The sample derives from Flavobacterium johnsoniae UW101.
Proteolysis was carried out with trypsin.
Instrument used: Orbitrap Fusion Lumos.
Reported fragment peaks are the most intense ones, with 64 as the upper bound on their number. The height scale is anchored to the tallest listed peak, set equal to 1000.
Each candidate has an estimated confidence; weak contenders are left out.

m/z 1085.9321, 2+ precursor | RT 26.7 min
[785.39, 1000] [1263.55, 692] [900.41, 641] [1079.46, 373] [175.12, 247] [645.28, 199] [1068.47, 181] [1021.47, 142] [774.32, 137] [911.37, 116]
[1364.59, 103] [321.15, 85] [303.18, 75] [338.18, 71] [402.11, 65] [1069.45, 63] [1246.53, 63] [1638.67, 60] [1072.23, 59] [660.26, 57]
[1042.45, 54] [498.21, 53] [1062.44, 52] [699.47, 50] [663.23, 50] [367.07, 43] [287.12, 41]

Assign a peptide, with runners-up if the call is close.
IDGSC(cam)C(cam)NTPSPAHEFC(cam)YR
ID confidence: 0.99

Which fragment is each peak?
175.12: y1+ | 321.15: y2-NH3+ | 338.18: y2+ | 498.21: y3+ | 645.28: y4+ | 774.32: y5+ | 911.37: y6+ | 1062.44: y8-NH3+ | 1079.46: y8+ | 1246.53: y10-NH3+ | 1263.55: y10+ | 1364.59: y11+ | 1638.67: y13+

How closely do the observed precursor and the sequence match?
Theoretical m/z 1085.9406; mass error -7.8 ppm.

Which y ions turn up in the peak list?
y1, y2, y3, y4, y5, y6, y8, y10, y11 and y13.

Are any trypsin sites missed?
Count: 0.